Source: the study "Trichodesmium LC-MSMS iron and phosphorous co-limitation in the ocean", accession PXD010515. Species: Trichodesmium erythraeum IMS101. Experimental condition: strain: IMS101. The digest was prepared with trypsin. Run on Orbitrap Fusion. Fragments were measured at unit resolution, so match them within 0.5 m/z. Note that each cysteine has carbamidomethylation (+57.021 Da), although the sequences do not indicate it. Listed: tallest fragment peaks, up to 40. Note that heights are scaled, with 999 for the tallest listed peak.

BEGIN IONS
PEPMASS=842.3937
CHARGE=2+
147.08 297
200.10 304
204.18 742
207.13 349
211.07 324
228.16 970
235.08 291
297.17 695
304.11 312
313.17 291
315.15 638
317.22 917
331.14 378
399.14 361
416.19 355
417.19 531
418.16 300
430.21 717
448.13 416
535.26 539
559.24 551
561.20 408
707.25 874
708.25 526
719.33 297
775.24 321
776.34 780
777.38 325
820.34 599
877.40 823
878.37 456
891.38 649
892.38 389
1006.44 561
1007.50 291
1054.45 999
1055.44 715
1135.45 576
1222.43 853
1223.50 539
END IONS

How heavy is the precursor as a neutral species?
It is 1682.773 Da, since (m/z − 1.00728) × 2 gives that value.

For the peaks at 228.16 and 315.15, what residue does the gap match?
Delta = 86.99; match: serine (S) (residue mass 87.03).

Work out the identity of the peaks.
147.08 = y1+ +K; 204.18 = y2+ +G; 317.22 = y3+ +L; 430.21 = y4+ +I; 559.24 = y5+ +E; 719.33 = y6+ +C; 776.34 = y7+ +G; 877.40 = y8+ +T; 1006.44 = y9+ +E; 1135.45 = y10+ +E; 1222.43 = y11+ +S; 228.16 = b2+ +LN; 315.15 = b3+ +S; 211.07 = b2-NH3+; 297.17 = b3-H2O+; 200.10 = a2+; 777.38 = y7+ isotope; 878.37 = y8+ isotope; 1007.50 = y9+ isotope; 1223.50 = y11+ isotope

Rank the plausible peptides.
LNSFSEETGCEILGK, probability 0.90